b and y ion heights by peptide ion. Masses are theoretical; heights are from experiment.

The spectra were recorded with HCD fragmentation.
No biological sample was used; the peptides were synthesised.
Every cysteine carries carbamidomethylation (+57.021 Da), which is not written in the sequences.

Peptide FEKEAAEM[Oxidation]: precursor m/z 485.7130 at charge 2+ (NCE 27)
166.053 100 y1
277.118 11 b2
295.096 8 y2
366.133 4 y3
534.256 5 b4
605.293 7 b5
676.330 17 b6
694.308 33 y6
805.373 40 b7
823.350 13 y7

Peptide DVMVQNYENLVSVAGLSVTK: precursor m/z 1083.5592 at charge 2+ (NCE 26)
147.113 4 y1
215.103 26 b2
248.160 20 y2
346.143 88 b3
347.229 11 y3
434.261 53 y4
445.212 41 b4
547.345 4 y5
573.270 14 b5
604.366 43 y6
675.404 71 y7
687.313 14 b6
774.472 17 y8
850.376 23 b7
861.504 100 y9
910.991 11 y17++
960.572 57 y10
976.512 10 y18++
979.419 4 b8
1073.656 16 y11
1093.462 5 b9
1187.699 30 y12
1206.546 28 b10
1305.614 12 b11
1316.742 49 y13
1479.805 24 y14
1562.752 4 b14
1593.848 28 y15
1721.907 14 y16

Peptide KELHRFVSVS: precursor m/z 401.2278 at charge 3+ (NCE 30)
106.050 69 y1
205.118 4 y2
258.145 2 b2
332.698 2 b5++
371.229 2 b3
406.232 6 b6++
455.767 24 b7++
499.283 100 b8++
508.288 2 b4
548.817 24 b9++
664.389 1 b5
910.526 1 b7
997.558 2 b8

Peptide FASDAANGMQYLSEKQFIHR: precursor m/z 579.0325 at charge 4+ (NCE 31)
175.119 37 y1
219.113 52 b2
306.145 5 b3
312.178 28 y2
414.746 9 y6++
421.172 5 b4
425.262 18 y3
479.267 4 y7++
492.209 21 b5
522.783 69 y8++
563.246 5 b6
572.330 33 y4
660.857 89 y10++
700.389 35 y5
724.886 64 y11++
790.406 36 y12++
818.917 100 y13++
828.484 26 y6
875.938 47 y14++
911.457 22 y15++
946.975 10 y16++
957.526 12 y7
1004.489 5 y17++
1044.558 36 y8
1157.643 11 y9

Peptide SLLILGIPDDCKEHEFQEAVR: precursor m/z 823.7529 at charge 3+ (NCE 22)
175.119 2 y1
201.123 22 b2
314.207 60 b3
345.224 1 y3
427.292 51 b4
508.251 1 y8++
540.376 22 b5
597.397 17 b6
710.481 13 b7
716.836 4 y11++
749.394 2 y6
774.349 5 y12++
796.411 2 b14++
831.862 1 y13++
878.437 2 y7
880.389 97 y14++
936.931 14 y15++
965.442 100 y16++
1015.496 1 y8
1021.984 54 y17++
1078.526 18 y18++
1135.068 6 y19++